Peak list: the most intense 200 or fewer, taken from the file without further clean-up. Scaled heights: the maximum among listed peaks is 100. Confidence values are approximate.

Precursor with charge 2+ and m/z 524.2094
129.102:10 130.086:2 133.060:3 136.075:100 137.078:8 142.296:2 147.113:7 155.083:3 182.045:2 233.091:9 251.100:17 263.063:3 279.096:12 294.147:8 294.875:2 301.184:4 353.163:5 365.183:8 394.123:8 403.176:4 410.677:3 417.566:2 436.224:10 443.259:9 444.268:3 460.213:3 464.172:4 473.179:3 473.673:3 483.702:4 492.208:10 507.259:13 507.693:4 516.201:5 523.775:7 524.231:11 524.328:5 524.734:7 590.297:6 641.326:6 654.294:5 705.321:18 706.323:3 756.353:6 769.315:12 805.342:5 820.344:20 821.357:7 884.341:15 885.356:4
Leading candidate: YDDM(ox)AASMK
Estimated probability: 99%
Not ruled out: none in contention
Elemental formula: C42H66N10O17S2
Precursor error: -0.6 ppm
Share of listed intensity explained: 66%
Bond coverage: 7 of 8
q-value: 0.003
Observed mass: 1046.404 Da
Assigned peaks: 129.102 = y1-H2O | 130.086 = y1-NH3 | 136.075 = immonium Y | 137.078 = immonium Y isotope | 147.113 = y1 | 251.100 = a2 | 279.096 = b2 | 365.183 = y3 | 394.123 = b3 | 436.224 = y4 | 492.208 = precursor-CH4SO++ | 507.259 = y5 | 590.297 = y6-CH4SO | 654.294 = y6 | 705.321 = y7-CH4SO | 706.323 = y7-CH4SO isotope | 769.315 = y7 | 820.344 = y8-CH4SO | 884.341 = y8

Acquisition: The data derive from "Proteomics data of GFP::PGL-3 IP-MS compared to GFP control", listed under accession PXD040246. Sample from Caenorhabditis elegans. Protease for the digest: trypsin. Measured on Orbitrap Exploris 480 (HCD).